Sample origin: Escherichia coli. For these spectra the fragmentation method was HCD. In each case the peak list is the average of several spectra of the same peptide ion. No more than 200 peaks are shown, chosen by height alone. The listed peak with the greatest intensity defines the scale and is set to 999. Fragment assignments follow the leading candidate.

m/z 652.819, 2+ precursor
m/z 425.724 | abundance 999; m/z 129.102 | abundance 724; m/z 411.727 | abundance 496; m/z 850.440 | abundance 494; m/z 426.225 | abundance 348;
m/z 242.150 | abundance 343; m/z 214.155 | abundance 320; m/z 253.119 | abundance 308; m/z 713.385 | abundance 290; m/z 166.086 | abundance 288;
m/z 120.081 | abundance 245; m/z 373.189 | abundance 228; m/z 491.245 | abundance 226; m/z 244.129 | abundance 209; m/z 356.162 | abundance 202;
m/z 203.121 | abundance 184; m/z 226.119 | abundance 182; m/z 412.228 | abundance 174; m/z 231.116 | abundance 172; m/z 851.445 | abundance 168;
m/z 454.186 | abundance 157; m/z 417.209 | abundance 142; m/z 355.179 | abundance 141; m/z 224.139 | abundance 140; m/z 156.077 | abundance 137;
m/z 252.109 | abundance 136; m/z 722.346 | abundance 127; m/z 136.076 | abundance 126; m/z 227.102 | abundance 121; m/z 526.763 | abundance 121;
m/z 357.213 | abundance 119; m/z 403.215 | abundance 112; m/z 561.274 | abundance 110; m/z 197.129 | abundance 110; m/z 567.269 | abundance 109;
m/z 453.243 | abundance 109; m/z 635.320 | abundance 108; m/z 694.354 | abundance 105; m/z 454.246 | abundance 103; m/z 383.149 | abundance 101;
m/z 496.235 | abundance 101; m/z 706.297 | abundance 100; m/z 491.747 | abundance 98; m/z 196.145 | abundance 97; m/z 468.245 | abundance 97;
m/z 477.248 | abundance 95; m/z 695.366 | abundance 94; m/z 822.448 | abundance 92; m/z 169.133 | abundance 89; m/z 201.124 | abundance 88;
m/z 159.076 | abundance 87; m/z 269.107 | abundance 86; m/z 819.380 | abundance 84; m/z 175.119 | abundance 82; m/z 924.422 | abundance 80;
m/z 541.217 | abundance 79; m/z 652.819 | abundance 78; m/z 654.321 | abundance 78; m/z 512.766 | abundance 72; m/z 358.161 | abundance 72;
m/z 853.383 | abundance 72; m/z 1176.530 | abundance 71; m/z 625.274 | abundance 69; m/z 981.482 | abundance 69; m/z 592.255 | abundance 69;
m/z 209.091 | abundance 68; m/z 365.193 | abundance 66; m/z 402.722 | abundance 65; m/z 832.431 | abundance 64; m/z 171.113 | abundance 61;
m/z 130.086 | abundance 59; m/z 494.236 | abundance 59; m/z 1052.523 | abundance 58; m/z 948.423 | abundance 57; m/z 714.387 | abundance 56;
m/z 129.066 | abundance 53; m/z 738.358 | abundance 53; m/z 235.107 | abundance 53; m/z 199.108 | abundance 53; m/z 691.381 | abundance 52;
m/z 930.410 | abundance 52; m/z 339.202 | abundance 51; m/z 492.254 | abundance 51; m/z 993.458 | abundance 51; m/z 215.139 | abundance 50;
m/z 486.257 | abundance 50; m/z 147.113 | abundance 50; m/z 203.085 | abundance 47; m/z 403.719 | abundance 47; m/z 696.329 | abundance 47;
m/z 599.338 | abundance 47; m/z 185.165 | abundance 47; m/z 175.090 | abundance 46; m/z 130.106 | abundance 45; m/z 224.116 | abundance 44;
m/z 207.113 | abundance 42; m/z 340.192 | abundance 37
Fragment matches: F immonium 120.081; AS internal 159.076; y1 166.086; LG internal 171.113; MA-CO internal 175.090; MA internal 203.085; b2-H2O 226.119; b2-NH3 227.102; y2-H2O 235.107; b2 244.129; GGH internal 252.109; y2 253.119; HM internal 269.107; b3-H2O 339.202; b3 357.213; DLE internal 358.161; LGGH internal 365.193; GGHM internal 383.149; b8-NH3 2+ 417.209; b8 2+ 425.724; b8 2+ isotope 426.225; b4-H2O 468.245; b4 486.257; b9 2+ 491.245; b9 2+ isotope 491.747; b9 2+ 2nd isotope 492.254; b10 2+ 526.763; b11-H2O 2+ 561.274; y5 592.255; b5 599.338; precursor 2+ 652.819; b7-H2O 695.366; y7 706.297; b7 713.385; b7 isotope 714.387; y8 819.380; a8 822.448; b8-H2O 832.431; b8 850.440; b8 isotope 851.445; y9-H2O 930.410; y9 948.423; b9 981.482; b10 1052.523; y11 1176.530
Best match: KDLELGGHMASF
How sure: secure, 99%
Modifications: none
Elemental formula: C57H89N15O18S
Calculated mass: 1303.6231 Da
Protein match: Pyruvate dehydrogenase E1 component (aceE, P0AFG8)
Protein positions: 100-111
Organism: Escherichia coli
Order taken from the database: none